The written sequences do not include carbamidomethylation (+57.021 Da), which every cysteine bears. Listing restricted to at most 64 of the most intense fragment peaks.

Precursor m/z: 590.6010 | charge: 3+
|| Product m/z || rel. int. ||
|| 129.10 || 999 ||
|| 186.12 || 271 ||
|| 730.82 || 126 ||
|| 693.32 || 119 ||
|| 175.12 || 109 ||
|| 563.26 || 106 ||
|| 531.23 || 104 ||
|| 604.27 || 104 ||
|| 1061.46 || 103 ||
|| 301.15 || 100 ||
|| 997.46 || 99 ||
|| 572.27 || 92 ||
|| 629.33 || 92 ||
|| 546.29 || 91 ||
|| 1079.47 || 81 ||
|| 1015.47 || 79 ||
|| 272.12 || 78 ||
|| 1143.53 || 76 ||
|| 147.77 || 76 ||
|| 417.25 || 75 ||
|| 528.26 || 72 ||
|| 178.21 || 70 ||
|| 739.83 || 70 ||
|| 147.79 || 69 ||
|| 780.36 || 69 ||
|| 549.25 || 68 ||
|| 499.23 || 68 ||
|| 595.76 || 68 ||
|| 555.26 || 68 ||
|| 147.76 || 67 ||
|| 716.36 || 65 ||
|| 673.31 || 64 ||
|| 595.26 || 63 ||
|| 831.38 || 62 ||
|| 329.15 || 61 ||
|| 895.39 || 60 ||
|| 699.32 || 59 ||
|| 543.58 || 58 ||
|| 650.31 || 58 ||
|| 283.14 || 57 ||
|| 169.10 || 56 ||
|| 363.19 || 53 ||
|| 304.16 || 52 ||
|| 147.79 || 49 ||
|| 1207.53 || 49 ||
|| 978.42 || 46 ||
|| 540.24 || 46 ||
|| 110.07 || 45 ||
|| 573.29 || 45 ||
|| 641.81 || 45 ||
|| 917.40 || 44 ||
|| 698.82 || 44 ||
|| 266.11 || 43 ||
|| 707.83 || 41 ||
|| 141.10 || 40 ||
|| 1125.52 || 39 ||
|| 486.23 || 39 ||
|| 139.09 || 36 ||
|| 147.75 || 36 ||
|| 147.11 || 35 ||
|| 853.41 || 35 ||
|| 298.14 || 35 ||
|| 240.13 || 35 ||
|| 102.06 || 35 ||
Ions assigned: nothing assigned
ID: no reliable match
Observed mass: 1768.781 Da

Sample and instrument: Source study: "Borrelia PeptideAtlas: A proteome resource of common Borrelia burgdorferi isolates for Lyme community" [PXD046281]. Source species: Borreliella burgdorferi. Conditions of this sample: run type: fraction series; strain: B31-5A4; extract: total proteome, high pH reversed-phase fractionation; fraction: fraction 6.